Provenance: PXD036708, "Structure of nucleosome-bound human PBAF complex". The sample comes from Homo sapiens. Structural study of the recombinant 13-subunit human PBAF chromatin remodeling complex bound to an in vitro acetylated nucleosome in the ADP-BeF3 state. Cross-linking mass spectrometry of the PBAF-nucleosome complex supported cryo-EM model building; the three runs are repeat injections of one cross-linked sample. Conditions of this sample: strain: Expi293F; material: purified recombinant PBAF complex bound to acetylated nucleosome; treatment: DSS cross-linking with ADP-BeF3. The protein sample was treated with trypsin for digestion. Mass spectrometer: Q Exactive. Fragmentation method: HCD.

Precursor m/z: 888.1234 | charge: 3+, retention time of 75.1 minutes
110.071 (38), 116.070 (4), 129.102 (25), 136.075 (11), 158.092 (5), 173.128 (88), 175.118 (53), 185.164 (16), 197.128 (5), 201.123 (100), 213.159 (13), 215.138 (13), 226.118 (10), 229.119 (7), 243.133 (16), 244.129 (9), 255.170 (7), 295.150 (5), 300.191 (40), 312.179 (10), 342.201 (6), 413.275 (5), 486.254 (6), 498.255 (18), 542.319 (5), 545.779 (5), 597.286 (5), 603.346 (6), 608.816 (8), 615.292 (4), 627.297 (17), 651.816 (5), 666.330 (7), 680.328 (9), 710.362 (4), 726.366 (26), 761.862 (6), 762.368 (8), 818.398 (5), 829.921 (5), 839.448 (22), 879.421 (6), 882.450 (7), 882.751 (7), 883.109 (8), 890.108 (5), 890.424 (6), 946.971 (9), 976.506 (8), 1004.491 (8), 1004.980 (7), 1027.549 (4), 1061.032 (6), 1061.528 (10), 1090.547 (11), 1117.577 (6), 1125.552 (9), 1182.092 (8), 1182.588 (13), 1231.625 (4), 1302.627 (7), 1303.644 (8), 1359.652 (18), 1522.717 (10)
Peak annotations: 175.118 (y1); 312.179 (y2); 498.255 (y3); 627.297 (y4); 726.366 (y5); 839.448 (y6); 976.506 (y7); 1090.547 (y8); 545.779 (y8²⁺); 1302.627 (y10); 651.816 (y10²⁺); 1359.652 (y11); 680.328 (y11²⁺); 1522.717 (y12); 761.862 (y12²⁺); 818.398 (y13²⁺); 946.971 (y15²⁺); 1004.491 (y16²⁺); 1061.032 (y17²⁺); 1125.552 (y18²⁺); 1182.092 (y19²⁺); 1231.625 (y20²⁺); 201.123 (b2); 300.191 (b3); 413.275 (b4); 542.319 (b5); 158.092 (y1-NH3); 295.150 (y2-NH3); 173.128 (a2); 882.450 (prec-NH3³⁺); 185.164 (int(LV-CO)); 213.159 (int(LV)); 215.138 (int(IE-CO)); 229.119 (int(LD)); 243.133 (int(IE)); 244.129 (int(DK)); 342.201 (int(VIE)); 486.254 (int(ELDK)); 110.071 (immonium H); 136.075 (immonium Y); 762.368 (y12²⁺ M+1); 1061.528 (y17²⁺ M+1); 1182.588 (y19²⁺ M+1)
First choice: SLVIELDKELYGPDNHLVEWHR [99%]
Modifications: none
Chemical formula: C121H184N32O36
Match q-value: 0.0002
Protein match: SWI/SNF-related matrix-associated actin-dependent regulator of chromatin subfamily D member 2 (SMARCD2, Q92925)
Position in protein: 255-276
Organism: Homo sapiens